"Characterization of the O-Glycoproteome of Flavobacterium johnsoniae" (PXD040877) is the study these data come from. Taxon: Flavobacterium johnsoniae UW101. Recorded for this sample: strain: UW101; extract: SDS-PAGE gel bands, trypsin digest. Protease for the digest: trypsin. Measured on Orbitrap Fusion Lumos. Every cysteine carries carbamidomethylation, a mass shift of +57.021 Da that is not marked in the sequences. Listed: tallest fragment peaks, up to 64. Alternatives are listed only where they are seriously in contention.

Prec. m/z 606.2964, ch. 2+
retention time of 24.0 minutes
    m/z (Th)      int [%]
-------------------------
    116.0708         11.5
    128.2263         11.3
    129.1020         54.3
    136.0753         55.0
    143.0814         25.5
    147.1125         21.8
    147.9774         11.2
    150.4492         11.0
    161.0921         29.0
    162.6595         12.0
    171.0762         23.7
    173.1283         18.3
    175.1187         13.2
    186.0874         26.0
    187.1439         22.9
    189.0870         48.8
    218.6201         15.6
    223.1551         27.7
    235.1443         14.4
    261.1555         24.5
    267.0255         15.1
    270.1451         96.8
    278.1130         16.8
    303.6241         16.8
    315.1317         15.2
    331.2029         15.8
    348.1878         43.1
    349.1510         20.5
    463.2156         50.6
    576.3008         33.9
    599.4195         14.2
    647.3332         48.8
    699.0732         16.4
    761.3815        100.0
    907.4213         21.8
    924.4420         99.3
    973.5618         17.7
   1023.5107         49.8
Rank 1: STVYNAIDSNK, firm
Mods: none
Precursor mass error: -3.9 ppm
Share of listed intensity explained: 74%
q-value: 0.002
Protein: Chitinase ChiA (chiA, A5FB63)
Residues: 618-628
Species: Flavobacterium johnsoniae
Measured neutral mass: 1210.578 Da
Peak labels:
y1-H2O: 129.1020
immonium Y: 136.0753
y1: 147.1125
a2: 161.0921
b2-H2O: 171.0762
int. NA: 186.0874
b2: 189.0870
y2: 261.1555
b3-H2O: 270.1451
int. YN: 278.1130
y3: 348.1878
int. YNA: 349.1510
y4: 463.2156
y5: 576.3008
y6: 647.3332
y7: 761.3815
y8-NH3: 907.4213
y8: 924.4420
y9: 1023.5107